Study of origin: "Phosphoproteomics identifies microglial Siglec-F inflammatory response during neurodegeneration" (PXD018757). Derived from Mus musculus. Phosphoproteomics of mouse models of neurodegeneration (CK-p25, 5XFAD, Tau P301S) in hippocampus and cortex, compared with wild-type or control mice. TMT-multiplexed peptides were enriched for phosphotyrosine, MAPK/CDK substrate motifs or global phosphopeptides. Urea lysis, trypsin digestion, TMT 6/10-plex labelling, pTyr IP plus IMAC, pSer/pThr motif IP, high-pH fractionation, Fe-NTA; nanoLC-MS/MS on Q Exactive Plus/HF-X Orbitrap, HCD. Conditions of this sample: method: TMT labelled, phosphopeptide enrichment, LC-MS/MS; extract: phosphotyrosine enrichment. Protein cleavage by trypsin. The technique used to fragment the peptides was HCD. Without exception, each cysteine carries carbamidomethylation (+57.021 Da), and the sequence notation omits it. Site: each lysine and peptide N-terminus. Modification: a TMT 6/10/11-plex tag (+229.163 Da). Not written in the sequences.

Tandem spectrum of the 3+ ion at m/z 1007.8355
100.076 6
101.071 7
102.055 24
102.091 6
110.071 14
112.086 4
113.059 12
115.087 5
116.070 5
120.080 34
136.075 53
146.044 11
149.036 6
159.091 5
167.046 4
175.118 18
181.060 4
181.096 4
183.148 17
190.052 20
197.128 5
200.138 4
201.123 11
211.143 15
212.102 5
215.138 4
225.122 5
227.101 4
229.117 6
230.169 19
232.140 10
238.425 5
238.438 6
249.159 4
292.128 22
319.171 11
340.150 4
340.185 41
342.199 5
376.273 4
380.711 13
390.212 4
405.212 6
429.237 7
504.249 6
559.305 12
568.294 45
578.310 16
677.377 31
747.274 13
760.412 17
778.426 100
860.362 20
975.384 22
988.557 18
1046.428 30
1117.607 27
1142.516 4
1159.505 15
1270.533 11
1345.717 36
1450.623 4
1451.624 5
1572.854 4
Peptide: YGQVTPLEIDILYQLADLY[+79.9663]NASGR (confidence 99%)
Modified residues: phosphorylation on Y19
Theoretical neutral mass: 3020.5099 Da
Mass error: -8.3 ppm
Cleavages seen: 17 of 23
Protein: Electrogenic aspartate/glutamate antiporter SLC25A12, mitochondrial (Slc25a12, Q8BH59)
Protein positions: 260-283
Observed mass: 3020.485 Da
Residues the ladder does not order: Y1-Q3, P6-L7, I9-D10, Y13-Q14
Peak identities: 778.426: b5, 136.075: Y immonium, 568.294: int. PLEID, 340.185: int. PLE, 1345.717: b10, 677.377: b4, 1046.428: y9, 1117.607: b8, 102.055: E immonium, 292.128: int. YQ, 975.384: y8, 860.362: y7, 230.169: tag ion, 988.557: b7, 175.118: y1, 183.148: int. PL-28, 760.412: b5-18, 578.310: b3, 1159.505: y10, 211.143: int. PL, 747.274: y6, 201.123: int. VT, 1270.533: y11-17, 319.171: y3, 232.140: y2, 101.071: Q immonium, 405.212: int. LYQ, 229.117: int. ID, 504.249: y5, 342.199: int. IDI, 1451.624: y12 isotope, 1450.623: y12, 390.212: y4, 112.086: R-17 immonium